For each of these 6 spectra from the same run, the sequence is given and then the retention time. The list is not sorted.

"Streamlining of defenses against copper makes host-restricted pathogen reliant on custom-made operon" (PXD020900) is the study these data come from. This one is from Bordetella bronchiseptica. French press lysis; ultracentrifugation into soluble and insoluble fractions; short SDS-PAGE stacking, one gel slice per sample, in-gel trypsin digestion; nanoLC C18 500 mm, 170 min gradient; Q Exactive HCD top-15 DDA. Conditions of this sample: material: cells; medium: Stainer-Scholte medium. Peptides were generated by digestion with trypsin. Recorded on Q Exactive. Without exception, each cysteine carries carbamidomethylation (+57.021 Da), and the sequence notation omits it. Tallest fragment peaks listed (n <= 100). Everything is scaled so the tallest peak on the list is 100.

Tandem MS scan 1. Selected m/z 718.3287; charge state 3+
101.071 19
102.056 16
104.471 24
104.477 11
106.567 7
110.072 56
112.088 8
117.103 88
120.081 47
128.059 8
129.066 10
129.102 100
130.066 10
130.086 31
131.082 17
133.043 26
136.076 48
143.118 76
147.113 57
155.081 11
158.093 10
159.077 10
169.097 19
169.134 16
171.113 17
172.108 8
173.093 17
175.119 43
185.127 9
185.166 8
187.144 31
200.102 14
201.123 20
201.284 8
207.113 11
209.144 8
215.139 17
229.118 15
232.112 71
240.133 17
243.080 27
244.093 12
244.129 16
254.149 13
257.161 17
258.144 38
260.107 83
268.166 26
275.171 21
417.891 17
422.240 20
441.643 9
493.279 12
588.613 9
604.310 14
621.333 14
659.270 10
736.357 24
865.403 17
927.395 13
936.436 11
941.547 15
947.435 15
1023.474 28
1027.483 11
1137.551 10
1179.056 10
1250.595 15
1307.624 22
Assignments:
y1-H2O+ 129.102
b2+ 260.107
a2+ 232.112
y1+ 147.113
Imm-F 120.081
y2-NH3+ 258.144
y1-NH3+ 130.086
y9+ 1023.474
Imm-C(cam) 133.043
y6+ 736.357
y13+ 1307.624
y2+ 275.171
y3+ 422.240
Imm-Q 101.071
y2-H2O+ 257.161
y7+ 865.403
Imm-E 102.056
y18++ 947.435
y12+ 1250.595
y5+ 621.333
y5-NH3+ 604.310
y4+ 493.279
y8+ 936.436
Interpretation: VCVEDDKGGGLSAEDQAFQK
Posterior probability: 99%
Recorded at 106.0 min

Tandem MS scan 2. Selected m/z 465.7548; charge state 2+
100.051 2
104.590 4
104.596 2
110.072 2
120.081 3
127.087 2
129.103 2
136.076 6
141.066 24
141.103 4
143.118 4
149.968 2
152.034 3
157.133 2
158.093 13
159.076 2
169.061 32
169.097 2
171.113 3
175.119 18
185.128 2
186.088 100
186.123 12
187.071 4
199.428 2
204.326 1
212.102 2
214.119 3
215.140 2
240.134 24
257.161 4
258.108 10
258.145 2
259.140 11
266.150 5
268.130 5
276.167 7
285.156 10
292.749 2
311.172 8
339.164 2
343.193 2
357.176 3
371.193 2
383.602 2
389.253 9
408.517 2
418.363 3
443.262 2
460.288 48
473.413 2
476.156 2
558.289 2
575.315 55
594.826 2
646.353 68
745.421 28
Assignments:
b2+ 186.088
y6+ 646.353
y5+ 575.315
y4+ 460.288
b2-NH3+ 169.061
y7+ 745.421
y1+ 175.119
a2+ 158.093
internal NV-CO 186.123
y2-NH3+ 259.140
b3+ 285.156
internal ADA 258.108
y3+ 389.253
y2+ 276.167
b3-NH3+ 268.130
a3+ 257.161
internal VA-CO 143.118
internal AD 187.071
internal NV 214.119
internal VA 171.113
internal VADA 357.176
internal AI 185.128
internal ADAI 371.193
internal AI-CO 157.133
y5-NH3+ 558.289
internal AD-CO 159.076
b4-NH3+ 339.164
internal IT 215.140
y4-NH3+ 443.262
Interpretation: ANVADAITR
Posterior probability: 99%
Recorded at 69.5 min

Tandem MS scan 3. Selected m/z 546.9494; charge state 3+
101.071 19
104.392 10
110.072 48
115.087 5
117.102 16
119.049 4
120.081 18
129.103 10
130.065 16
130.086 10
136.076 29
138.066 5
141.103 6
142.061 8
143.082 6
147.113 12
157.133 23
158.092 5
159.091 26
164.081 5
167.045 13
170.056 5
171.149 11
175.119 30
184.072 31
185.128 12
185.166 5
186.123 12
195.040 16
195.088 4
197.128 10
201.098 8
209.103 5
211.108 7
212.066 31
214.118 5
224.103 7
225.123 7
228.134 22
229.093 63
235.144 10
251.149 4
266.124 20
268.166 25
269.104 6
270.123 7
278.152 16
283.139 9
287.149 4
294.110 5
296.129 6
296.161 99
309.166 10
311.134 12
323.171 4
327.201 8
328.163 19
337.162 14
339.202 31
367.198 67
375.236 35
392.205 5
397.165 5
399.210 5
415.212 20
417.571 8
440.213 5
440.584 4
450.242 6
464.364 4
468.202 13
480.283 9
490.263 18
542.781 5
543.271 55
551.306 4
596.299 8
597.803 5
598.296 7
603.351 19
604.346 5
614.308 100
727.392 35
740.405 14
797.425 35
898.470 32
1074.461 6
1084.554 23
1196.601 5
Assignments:
b2+ 229.093
Imm-H 110.072
y3+ 375.236
y7+ 797.425
y8+ 898.470
b2-NH3+ 212.066
y1+ 175.119
Imm-W 159.091
y9+ 1084.554
b3+ 328.163
Imm-Q 101.071
y5+ 603.351
y4+ 490.263
y6+ 740.405
b3-NH3+ 311.134
a2+ 201.098
internal VVQ 327.201
y10-NH3++ 598.296
y1-NH3+ 158.092
y10-H2O++ 597.803
y9++ 542.781
Interpretation: NNVVQWTGHLDSLR
Posterior probability: 99%
Recorded at 143.1 min

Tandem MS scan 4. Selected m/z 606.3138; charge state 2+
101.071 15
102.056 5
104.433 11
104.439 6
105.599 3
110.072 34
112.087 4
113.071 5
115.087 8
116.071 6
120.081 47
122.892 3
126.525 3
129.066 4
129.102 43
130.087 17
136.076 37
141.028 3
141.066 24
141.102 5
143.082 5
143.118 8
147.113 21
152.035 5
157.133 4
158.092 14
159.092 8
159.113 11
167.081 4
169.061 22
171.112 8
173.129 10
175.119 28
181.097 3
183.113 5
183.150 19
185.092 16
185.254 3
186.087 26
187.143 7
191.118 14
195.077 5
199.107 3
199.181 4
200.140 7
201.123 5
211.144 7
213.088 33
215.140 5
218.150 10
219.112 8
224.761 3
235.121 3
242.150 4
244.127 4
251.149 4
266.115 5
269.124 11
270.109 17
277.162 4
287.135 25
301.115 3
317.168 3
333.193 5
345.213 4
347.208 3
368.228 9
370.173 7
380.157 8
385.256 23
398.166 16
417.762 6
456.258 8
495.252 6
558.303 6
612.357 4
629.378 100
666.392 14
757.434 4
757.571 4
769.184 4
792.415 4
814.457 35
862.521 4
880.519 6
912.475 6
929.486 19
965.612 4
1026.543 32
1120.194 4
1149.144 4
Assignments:
y5+ 629.378
Imm-F 120.081
y7+ 814.457
y9+ 1026.543
y1+ 175.119
b2+ 186.087
y3+ 385.256
b2-NH3+ 169.061
y8+ 929.486
internal PDG 270.109
b4+ 398.166
Imm-Q 101.071
a2+ 158.092
y3-NH3+ 368.228
b4-H2O+ 380.157
a4+ 370.173
b3-NH3+ 266.115
y5-NH3+ 612.357
y6+ 757.434
Imm-R-NH3 112.087
internal DGQ 301.115
Interpretation: ANPDGQPFPIR
Posterior probability: 99%
Recorded at 109.2 min

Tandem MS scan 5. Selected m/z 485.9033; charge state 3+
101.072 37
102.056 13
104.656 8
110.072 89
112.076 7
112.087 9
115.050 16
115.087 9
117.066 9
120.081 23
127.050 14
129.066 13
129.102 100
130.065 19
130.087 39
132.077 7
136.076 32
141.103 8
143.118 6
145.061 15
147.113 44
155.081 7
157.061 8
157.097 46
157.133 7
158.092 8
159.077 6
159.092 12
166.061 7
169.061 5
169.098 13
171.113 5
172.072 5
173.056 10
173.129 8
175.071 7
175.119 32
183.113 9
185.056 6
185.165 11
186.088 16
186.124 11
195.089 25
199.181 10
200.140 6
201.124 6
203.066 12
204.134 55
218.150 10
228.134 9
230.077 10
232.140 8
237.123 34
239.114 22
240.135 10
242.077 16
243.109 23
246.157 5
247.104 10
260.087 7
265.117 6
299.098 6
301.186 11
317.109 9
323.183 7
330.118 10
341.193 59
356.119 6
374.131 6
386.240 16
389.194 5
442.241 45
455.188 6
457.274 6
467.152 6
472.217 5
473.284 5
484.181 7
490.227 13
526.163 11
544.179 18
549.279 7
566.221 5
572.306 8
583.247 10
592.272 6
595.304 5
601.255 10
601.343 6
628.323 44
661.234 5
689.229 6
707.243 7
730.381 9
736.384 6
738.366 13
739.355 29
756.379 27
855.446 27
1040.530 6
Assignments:
a2+ 129.102
Imm-H 110.072
y3+ 341.193
y2+ 204.134
b2+ 157.097
y4+ 442.241
y1+ 147.113
y5+ 628.323
y1-NH3+ 130.087
Imm-Q 101.072
y6-NH3+ 739.355
y7+ 855.446
y6+ 756.379
internal HG 195.089
internal GGQ 243.109
internal TH 239.114
internal GQ 186.088
internal GG 115.050
internal GSD-H2O 242.077
internal GS 145.061
internal GS-H2O 127.050
y6-H2O+ 738.366
internal SD 203.066
Imm-W 159.092
y2-H2O+ 186.124
internal DGG 230.077
b7-H2O+ 583.247
internal DG 173.056
b7+ 601.255
internal GS-CO 117.066
internal GSDG 317.109
internal QV 228.134
internal GQ-CO 158.092
internal SD-CO 175.071
y10++ 549.279
internal GSD 260.087
y3-H2O+ 323.183
b6-H2O+ 455.188
internal QV-CO 200.140
internal SD-H2O 185.056
y9+ 1040.530
Interpretation: VGSDGGQVQWTHGK
Posterior probability: 99%
Recorded at 54.0 min

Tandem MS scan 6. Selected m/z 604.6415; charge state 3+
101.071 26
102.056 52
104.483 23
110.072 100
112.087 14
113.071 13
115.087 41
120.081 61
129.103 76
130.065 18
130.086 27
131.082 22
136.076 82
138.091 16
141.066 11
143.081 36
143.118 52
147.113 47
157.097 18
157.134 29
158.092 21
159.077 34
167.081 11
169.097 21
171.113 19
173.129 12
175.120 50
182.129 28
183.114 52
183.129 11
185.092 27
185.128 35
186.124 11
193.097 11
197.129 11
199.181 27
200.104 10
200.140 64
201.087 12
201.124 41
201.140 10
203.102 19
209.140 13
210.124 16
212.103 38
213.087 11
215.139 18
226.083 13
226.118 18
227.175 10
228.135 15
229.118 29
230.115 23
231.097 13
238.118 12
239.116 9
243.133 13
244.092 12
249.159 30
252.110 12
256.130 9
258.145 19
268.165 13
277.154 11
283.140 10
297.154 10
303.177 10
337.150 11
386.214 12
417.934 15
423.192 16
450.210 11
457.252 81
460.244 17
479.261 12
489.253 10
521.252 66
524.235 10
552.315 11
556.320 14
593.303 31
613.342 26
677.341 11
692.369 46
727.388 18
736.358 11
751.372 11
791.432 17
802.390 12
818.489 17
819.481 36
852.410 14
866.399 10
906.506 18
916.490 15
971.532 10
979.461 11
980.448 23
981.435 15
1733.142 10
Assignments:
Imm-H 110.072
y4-CH4SO+ 457.252
y4+ 521.252
Imm-E 102.056
y1+ 175.120
b6+ 692.369
a2+ 201.124
b5+ 593.303
b2+ 229.118
y6-CH4SO+ 613.342
Imm-Q 101.071
y1-NH3+ 158.092
y7-CH4SO+ 727.388
b7+ 791.432
Imm-R-NH3 112.087
y5-CH4SO+ 556.320
y3-CH4SO+ 386.214
b4+ 479.261
y6+ 677.341
y3+ 450.210
b5++ 297.154
Interpretation: VELHNVVTENGVAQM(+15.99)R
Posterior probability: 99%
Recorded at 98.5 min